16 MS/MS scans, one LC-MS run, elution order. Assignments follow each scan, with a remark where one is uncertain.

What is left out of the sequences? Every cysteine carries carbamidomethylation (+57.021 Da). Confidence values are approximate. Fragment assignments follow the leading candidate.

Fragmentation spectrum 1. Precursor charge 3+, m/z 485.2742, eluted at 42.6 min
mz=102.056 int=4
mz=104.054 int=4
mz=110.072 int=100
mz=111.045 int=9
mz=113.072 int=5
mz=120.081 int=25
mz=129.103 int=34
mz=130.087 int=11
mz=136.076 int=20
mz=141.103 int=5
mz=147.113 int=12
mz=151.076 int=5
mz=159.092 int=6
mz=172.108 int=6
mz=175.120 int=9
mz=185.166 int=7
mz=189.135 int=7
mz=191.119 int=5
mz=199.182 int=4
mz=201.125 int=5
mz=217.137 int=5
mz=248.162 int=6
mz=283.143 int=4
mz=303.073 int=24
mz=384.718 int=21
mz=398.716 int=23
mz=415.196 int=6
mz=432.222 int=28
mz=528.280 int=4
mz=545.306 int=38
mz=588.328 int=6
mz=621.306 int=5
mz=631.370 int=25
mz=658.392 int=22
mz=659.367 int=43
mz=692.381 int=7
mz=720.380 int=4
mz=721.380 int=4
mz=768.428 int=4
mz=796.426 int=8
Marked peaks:
110.07	Imm-H
659.37	b7
545.31	y5
432.22	y4
631.37	a7
120.08	Imm-F
398.72	b8++
658.39	y6
175.12	y1
796.43	b8
415.20	y4-NH3
588.33	b6
528.28	y5-NH3
768.43	a8
Possible identities:
1. FRVGAGAHLLGGE[Methyl]R, outside chance
2. FRVGAGAHLLGGER[Methyl], outside chance
Too few site-determining ions to place the modification firmly.

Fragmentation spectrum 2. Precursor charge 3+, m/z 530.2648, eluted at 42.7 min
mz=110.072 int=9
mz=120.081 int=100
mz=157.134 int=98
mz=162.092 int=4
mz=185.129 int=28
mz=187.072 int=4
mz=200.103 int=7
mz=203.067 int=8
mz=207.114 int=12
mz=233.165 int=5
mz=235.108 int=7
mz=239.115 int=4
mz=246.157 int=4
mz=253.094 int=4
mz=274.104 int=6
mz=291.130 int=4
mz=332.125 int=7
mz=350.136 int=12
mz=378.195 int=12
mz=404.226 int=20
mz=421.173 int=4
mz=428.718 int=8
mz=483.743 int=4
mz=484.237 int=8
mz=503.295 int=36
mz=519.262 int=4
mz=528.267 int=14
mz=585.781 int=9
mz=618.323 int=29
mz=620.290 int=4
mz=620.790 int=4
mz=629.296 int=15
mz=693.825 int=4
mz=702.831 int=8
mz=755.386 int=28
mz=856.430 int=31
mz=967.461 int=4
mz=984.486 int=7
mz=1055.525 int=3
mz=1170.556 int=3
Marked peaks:
120.08	Imm-F
157.13	a2
503.30	y5
856.43	y8
618.32	y6
185.13	b2
755.39	y7
404.23	y4
629.30	y12++
528.27	y10++
378.20	y7++
207.11	internal-FS-CO
350.14	internal-FSD
585.78	y11++
110.07	Imm-H
428.72	y8++
702.83	y13++
484.24	y9-NH3++
203.07	internal-SD
200.10	internal-AQ
332.13	internal-FSD-H2O
984.49	y9
235.11	internal-FS
274.10	internal-SDA
483.74	y9-H2O++
246.16	y2
620.29	y12-H2O++
620.79	y12-H2O++ isotope
519.26	y10-H2O++
239.12	internal-TH
693.83	y13-H2O++
421.17	internal-FSDA
253.09	internal-HD
967.46	y9-NH3
187.07	internal-DA
1055.53	y10
1170.56	y11
Possible identities:
1. ALFSDAQTHDVGTGR[Methyl], probable
Chemical formula: C67H105N21O24
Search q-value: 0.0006
Order taken from the database: A1-L2, G12-T13, G14-R15

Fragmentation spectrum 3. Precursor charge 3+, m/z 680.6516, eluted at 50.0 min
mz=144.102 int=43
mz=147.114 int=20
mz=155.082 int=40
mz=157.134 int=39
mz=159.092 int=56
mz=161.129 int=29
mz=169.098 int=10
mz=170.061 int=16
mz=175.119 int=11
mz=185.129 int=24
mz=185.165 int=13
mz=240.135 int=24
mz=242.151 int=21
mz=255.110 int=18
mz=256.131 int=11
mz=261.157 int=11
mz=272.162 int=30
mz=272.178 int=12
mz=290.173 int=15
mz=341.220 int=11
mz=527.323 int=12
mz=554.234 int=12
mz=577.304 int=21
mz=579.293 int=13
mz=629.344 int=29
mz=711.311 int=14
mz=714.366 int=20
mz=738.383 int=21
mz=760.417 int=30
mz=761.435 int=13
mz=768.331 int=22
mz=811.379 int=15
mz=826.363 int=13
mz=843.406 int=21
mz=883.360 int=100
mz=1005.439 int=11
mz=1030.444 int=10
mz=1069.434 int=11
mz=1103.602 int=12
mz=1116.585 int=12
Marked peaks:
883.36	b7
159.09	Imm-W
272.16	y2-H2O
768.33	b6
843.41	y7
577.30	y5
714.37	y6
147.11	y1
255.11	b2-NH3
290.17	y2
711.31	b5
826.36	b13++
579.29	y9++
1069.43	b8
Possible identities:
1. DRYFEGDWKEHGMVE[Methyl]K, favoured
2. DRYFEGDWKEHGMVEK[Methyl], outside chance
Too few site-determining ions to place the modification firmly.

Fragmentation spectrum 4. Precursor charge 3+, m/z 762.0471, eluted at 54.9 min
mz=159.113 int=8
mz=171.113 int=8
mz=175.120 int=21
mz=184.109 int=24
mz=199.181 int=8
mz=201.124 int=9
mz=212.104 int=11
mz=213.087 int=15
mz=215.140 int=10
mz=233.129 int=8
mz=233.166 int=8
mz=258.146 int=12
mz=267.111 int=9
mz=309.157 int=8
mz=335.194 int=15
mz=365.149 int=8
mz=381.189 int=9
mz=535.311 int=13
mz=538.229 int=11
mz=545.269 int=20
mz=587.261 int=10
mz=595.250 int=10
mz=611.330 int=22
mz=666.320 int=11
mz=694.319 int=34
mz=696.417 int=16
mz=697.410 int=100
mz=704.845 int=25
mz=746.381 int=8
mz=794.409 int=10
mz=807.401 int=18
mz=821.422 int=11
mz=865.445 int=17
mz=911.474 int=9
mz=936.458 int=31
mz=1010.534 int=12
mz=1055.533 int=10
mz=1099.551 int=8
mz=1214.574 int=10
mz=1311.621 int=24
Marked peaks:
694.32	b7
807.40	b8
258.15	y2-H2O
538.23	b5
666.32	a7
595.25	b6
Possible identities:
1. AAEHEGVIEPTQELM[Oxidation]KDIEK selected as M+1, probable
Chemical formula: C97H159N25O36S
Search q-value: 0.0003
Order taken from the database: A1-E5, E9-K20

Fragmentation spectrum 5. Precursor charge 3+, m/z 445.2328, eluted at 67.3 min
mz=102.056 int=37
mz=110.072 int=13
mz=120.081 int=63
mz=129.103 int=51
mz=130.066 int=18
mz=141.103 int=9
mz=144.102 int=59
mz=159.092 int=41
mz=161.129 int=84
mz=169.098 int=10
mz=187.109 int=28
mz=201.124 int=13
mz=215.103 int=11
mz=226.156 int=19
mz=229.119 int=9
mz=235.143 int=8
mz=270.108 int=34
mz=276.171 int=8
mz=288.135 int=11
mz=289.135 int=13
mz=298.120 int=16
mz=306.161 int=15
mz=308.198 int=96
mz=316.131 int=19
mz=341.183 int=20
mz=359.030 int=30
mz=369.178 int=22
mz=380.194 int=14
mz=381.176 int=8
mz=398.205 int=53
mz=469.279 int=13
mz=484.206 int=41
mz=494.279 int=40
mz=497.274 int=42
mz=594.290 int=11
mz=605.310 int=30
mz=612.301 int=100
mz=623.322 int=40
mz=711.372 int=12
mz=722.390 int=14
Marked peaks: -
Possible identities: no reliable match

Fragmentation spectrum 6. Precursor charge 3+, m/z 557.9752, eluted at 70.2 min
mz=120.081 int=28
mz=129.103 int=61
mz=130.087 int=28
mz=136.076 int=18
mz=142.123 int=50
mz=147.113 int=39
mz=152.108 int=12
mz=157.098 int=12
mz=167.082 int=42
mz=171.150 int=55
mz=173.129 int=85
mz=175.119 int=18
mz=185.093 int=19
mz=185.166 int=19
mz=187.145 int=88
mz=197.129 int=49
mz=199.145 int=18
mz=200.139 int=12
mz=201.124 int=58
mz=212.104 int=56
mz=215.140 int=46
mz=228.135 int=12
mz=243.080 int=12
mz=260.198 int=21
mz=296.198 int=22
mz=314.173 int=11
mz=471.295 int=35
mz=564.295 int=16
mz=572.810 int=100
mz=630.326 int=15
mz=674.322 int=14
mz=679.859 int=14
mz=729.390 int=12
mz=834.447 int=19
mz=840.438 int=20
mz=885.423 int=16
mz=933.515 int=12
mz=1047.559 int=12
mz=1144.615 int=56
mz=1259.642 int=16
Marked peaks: -
Possible identities: unidentified

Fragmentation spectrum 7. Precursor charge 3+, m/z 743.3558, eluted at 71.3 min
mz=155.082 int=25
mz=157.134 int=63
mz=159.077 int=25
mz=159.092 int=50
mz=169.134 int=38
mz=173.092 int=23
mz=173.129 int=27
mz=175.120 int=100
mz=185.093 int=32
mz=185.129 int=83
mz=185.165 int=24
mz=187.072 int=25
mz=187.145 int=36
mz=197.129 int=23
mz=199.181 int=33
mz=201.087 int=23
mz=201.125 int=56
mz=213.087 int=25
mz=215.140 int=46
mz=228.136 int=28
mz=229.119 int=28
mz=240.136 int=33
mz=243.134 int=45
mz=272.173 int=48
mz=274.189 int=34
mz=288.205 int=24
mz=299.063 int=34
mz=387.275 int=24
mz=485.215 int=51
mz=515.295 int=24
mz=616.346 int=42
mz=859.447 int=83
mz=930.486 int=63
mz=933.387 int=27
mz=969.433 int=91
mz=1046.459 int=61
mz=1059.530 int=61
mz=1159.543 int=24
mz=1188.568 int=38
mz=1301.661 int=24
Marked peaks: -
Possible identities: unknown

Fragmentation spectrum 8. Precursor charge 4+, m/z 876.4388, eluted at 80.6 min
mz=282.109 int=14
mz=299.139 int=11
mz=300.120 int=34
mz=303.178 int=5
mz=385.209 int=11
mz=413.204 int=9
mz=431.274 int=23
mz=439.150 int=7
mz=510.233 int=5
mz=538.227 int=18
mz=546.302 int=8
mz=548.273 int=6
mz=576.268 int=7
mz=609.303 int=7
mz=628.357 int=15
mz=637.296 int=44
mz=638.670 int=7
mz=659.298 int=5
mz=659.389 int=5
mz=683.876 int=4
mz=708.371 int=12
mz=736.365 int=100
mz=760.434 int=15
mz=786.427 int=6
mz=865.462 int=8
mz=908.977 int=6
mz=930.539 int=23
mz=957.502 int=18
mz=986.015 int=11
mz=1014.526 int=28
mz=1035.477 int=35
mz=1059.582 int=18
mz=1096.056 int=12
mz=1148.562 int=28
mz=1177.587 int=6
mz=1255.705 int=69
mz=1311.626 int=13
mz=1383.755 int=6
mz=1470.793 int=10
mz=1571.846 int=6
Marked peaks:
736.37	b7
1255.71	y11
637.30	b6
1035.48	b10
300.12	internal-PSD
1014.53	y20++
1148.56	b11
930.54	y8
431.27	y3
957.50	y18++
538.23	b5
1059.58	y9
760.43	y6
628.36	y11++
282.11	internal-PSD-H2O
1311.63	b12
1096.06	y21++
708.37	a7
986.02	y19++
1470.79	y13
413.20	internal-PSDI
865.46	y16++
546.30	y4
638.67	y18+++
609.30	a6
576.27	internal-PSDIY
1383.76	y12
1571.85	y14
786.43	y14++
908.98	y17++
1177.59	y22++
659.39	y5
303.18	y2
510.23	a5
683.88	y12-NH3++
Possible identities:
1. HGEDVVVPSDIYYGGPSGTTSQPVEGLTLDKQR selected as M+1, secure
Chemical formula: C152H237N41O54
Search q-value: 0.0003
Order taken from the database: H1-V5, P8-D10, G18-T19, P23-V24, G26-L27, Q32-R33

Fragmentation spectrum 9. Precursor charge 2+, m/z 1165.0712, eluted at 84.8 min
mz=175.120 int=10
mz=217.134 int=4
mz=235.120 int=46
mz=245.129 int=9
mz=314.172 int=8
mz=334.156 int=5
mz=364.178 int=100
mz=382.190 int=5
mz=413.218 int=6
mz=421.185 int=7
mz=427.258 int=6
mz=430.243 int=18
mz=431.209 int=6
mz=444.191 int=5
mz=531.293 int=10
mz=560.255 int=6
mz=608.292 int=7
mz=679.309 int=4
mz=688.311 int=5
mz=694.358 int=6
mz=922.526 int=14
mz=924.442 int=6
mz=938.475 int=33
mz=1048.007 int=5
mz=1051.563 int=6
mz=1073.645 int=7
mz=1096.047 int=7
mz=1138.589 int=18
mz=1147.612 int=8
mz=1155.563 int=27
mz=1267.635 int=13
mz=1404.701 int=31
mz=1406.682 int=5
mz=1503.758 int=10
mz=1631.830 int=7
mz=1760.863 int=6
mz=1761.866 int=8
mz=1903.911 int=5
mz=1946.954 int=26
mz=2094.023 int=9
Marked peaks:
364.18	b3-H2O
235.12	b2
938.48	y8
1404.70	y12
1155.56	precursor-H2O++
1946.95	y16
430.24	y4
1138.59	y10
1267.64	y11
531.29	y5
1503.76	y13
175.12	y1
245.13	internal-PF
2094.02	y17
1761.87	y15 isotope
1631.83	y14
1096.05	y18++
560.26	internal-PFWE
924.44	b7
1051.56	y9
431.21	internal-PFW
413.22	y4-NH3
694.36	y6
1760.86	y15
382.19	b3
688.31	internal-PFWEQ
444.19	internal-WEQ
334.16	internal-FW
217.13	internal-PF-CO
679.31	b5-H2O
Possible identities:
1. HPFWEQVHESLPFYTPTGR selected as M+1, uncertain
2. HPFWEQVHESIPFYTPTGR selected as M+1, uncertain
The sequence fits with Ile and with Leu.

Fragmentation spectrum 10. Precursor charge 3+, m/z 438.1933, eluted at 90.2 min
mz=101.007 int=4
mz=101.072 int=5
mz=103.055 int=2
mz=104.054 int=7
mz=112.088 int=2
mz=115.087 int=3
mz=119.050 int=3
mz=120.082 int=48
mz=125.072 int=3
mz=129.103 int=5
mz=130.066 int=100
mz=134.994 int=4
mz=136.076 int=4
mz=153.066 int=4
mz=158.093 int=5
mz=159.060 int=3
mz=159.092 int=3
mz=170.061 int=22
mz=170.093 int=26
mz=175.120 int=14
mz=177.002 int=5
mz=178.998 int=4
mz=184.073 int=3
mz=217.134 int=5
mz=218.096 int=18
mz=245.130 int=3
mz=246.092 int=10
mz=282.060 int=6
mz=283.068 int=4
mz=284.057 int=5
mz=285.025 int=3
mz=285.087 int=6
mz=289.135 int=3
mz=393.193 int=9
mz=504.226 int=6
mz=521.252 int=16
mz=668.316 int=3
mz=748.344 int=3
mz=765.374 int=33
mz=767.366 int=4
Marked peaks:
120.08	Imm-F
765.37	y6
218.10	a2
521.25	y4
175.12	y1
246.09	b2
393.19	y3
104.05	Imm-M
504.23	y4-NH3
217.13	internal-PF-CO
101.07	Imm-Q
158.09	y1-NH3
668.32	y5
159.09	Imm-W
748.34	y6-NH3
289.14	y2-NH3
245.13	internal-PF
112.09	Imm-R-NH3
Possible identities:
1. NMWDPFQSMR selected as M+1, secure
Chemical formula: C57H82N16O16S2
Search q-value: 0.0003
Order taken from the database: N1-M2, W3-D4, S8-M9

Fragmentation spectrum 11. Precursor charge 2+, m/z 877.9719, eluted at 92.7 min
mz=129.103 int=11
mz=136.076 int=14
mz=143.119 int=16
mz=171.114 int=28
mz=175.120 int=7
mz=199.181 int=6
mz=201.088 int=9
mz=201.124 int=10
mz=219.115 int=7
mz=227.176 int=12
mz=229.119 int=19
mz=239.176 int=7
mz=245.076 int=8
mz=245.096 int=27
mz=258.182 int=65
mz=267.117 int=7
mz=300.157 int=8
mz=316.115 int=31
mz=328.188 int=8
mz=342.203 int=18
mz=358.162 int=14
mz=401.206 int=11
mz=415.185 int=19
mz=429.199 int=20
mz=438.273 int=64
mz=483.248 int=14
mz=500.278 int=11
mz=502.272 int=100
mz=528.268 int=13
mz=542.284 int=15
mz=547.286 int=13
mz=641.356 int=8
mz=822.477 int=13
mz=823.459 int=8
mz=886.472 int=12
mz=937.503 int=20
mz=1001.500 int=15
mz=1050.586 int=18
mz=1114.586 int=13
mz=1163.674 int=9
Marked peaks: -
Possible identities: unassigned

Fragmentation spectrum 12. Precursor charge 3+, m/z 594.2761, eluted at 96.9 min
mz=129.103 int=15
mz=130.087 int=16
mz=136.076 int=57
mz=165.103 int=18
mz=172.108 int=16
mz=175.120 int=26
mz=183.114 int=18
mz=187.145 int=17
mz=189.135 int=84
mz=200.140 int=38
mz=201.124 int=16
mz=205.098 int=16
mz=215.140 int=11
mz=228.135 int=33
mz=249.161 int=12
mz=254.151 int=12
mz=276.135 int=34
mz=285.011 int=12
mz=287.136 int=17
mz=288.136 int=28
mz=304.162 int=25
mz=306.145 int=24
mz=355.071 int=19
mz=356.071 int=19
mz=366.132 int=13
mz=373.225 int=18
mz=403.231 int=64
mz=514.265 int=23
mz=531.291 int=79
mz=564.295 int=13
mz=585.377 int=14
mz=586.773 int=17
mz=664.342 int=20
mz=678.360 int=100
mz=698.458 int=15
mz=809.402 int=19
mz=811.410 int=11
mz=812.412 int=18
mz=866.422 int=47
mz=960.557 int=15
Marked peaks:
678.36	y5
189.14	y1
531.29	y4
403.23	y3
136.08	Imm-Y
866.42	y7
200.14	internal-QV-CO
276.14	internal-FQ
228.14	internal-QV
288.14	b3-H2O
304.16	y2
306.15	b3
514.27	y4-NH3
809.40	y6
287.14	y2-NH3
187.15	internal-TI-CO
172.11	y1-NH3
205.10	b2
366.13	internal-YSD
215.14	internal-TI
Possible identities:
1. FGTIYSDMGMFQVDR[Methyl], uncertain
2. FGTIYSDMGMFQVD[Methyl]R, uncertain
Too few site-determining ions to place the modification firmly.

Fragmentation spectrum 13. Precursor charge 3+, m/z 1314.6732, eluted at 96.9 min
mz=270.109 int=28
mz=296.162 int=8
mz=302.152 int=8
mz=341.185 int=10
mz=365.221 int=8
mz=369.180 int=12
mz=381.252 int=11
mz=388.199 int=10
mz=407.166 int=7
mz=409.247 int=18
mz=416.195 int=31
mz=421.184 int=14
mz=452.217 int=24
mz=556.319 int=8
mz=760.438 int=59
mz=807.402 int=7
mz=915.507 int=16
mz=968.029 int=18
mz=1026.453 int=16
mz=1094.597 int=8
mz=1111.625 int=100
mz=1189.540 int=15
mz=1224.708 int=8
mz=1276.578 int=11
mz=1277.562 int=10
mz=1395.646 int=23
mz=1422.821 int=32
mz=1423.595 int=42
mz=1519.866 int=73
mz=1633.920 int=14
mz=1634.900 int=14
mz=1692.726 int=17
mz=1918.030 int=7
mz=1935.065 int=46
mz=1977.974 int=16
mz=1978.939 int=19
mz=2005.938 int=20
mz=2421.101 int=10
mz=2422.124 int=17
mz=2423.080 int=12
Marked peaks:
1111.63	y12
1519.87	y16
760.44	y16++
1935.07	y20
1422.82	y15
416.20	internal-PGFN
270.11	internal-PGD
2005.94	b18
968.03	y20++
409.25	internal-PPTI
1692.73	b15
2422.12	b22 isotope
915.51	y10
1026.45	b9
1189.54	b10
1633.92	y17
369.18	internal-PGDV
1276.58	b11
2421.10	b22
556.32	y12++
1094.60	y12-NH3
296.16	internal-PPT
302.15	b5-H2O++
1224.71	y13
1918.03	y20-NH3
Possible identities:
1. TRAEYANGYYSFPGDVTLPGFNPPTIPVGGAATGTRPK selected as M+2, probable
Chemical formula: C179H267N47O54
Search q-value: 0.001
Order taken from the database: T1-Y9, F12-D15, V16-L18, P19-F21, P24-T25, P27-V28, G29-K38

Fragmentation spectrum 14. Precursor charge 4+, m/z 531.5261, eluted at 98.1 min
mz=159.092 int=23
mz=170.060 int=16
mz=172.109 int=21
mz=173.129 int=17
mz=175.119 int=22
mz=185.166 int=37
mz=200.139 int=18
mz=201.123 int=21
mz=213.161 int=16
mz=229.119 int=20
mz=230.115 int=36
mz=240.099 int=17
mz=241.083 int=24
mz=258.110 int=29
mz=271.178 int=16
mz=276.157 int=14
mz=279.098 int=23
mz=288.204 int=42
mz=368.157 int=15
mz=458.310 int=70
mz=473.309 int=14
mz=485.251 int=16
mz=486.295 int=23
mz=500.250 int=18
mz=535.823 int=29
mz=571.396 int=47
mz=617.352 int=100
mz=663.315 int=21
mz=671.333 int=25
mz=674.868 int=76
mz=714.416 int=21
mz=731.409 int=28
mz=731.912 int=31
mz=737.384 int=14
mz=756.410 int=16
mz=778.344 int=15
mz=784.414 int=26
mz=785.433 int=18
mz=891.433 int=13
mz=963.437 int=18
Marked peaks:
617.35	y10++
674.87	y11++
458.31	y4
571.40	y5
288.20	y2
185.17	internal-LV-CO
230.12	internal-TQ
731.91	y12++ isotope
258.11	b3-H2O
535.82	y9++
731.41	y12++
279.10	internal-DY
172.11	y1-NH3
201.12	internal-LD-CO
229.12	internal-LD
500.25	internal-LRDD
271.18	y2-NH3
213.16	internal-LV
Possible identities:
1. SSTQEELDYLRDDLGLVR[Methyl], outside chance

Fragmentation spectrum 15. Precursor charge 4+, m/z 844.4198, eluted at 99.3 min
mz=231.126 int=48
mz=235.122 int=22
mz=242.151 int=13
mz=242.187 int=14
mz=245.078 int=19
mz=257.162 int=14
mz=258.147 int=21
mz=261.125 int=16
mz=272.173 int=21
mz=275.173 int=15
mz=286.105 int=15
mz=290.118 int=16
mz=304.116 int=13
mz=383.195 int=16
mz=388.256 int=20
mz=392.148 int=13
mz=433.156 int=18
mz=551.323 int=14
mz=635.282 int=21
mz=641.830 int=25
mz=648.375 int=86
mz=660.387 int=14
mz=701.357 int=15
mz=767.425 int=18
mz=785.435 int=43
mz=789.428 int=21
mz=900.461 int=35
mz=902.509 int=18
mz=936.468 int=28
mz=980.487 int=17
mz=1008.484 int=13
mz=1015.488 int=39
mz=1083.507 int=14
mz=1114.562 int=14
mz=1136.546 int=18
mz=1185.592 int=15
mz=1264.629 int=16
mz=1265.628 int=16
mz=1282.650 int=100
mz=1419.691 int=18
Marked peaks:
1282.65	y11
648.38	y5
785.44	y6
1015.49	y8
900.46	y7
641.83	y11++
235.12	internal-HP
635.28	internal-PAVN[Deamidated]DH
258.15	y2-NH3
388.26	y3
245.08	internal-DE
1419.69	y12
433.16	internal-STDE
290.12	b3
1265.63	y11-NH3
1264.63	y11-H2O
261.13	internal-PY
383.20	internal-PAVN[Deamidated]
1185.59	y10
286.11	internal-STD-H2O
275.17	y2
701.36	y12-H2O++
242.19	internal-KL
1114.56	y9
551.32	y4
257.16	y2-H2O
392.15	internal-DEF
304.12	internal-STD
242.15	internal-LQ
Possible identities:
1. AMSTDEFFDKLEAEVLKHPAVN[Deamidated]DHPYLQK selected as M+1, probable
Chemical formula: C152H229N37O48S
Order taken from the database: A1-S3, T4-K17, Q28-K29

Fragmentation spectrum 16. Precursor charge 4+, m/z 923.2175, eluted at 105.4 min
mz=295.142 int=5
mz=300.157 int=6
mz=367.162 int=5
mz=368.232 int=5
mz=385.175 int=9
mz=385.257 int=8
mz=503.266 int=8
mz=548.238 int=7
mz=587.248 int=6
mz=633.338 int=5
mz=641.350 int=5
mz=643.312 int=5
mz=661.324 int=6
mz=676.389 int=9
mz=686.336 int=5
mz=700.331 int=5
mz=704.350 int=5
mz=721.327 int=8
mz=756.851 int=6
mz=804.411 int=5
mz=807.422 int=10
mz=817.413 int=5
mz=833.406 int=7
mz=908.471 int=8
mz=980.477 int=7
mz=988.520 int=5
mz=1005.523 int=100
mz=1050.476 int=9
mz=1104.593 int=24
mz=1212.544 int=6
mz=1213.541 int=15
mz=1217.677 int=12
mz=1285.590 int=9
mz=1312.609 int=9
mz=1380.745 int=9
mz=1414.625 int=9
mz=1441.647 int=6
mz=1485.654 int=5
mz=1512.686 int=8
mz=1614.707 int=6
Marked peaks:
1005.52	y8
1104.59	y9
1213.54	b9
1217.68	y10
807.42	y6
676.39	y5
1312.61	b10
1050.48	b8
1380.75	y11
385.18	internal-PGTE
1512.69	b12
385.26	y3
908.47	y7
503.27	y8++
721.33	b11++
548.24	internal-PGTEY
756.85	b12++
661.32	internal-PGTEYI
300.16	internal-VEA
1441.65	b11
804.41	b6
368.23	y3-NH3
641.35	b5
Possible identities:
1. YLNIHYMDYVEALGALGPGTEYIVPTMYQPIR selected as M+2, probable
Chemical formula: C171H255N39O48S2
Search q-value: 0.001
Order taken from the database: Y1-H5, M7-D8, L13-E21, Y28-Q29, P30-R32

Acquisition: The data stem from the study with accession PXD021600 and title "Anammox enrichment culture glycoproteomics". The study's record names Candidatus Kuenenia stuttgartensis and Candidatus Brocadia sapporoensis. Recorded for this sample: material: enrichment culture biomass. The proteins had been digested by trypsin. Spectra were acquired by HCD fragmentation; the instrument was Q Exactive.